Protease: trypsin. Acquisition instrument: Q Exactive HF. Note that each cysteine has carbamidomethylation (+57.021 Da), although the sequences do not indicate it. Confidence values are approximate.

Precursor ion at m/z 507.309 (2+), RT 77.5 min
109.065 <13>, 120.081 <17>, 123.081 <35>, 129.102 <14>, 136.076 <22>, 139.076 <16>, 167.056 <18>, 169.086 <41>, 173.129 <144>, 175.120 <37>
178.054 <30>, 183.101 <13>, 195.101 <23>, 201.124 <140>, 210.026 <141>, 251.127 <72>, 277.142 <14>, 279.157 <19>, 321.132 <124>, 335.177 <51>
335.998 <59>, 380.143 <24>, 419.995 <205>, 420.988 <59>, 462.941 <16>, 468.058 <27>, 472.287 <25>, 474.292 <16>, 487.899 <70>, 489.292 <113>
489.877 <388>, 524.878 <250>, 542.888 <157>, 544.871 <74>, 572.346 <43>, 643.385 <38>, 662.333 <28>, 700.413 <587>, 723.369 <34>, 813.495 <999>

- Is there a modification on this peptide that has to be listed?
  No, nothing to report.

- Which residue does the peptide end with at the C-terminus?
  It is arginine (R).

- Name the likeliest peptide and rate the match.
  TVLGANLGLR 0.99

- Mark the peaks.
  - 175.120: y1
- 572.346: y5
- 643.385: y6
- 700.413: y7
- 813.495: y8
- 201.124: b2
- 173.129: a2

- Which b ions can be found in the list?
  b2.

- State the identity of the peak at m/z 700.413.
  The peak at m/z 700.413 is assigned to y7, which represents the last 7 residues (GANLGLR), charge 1+.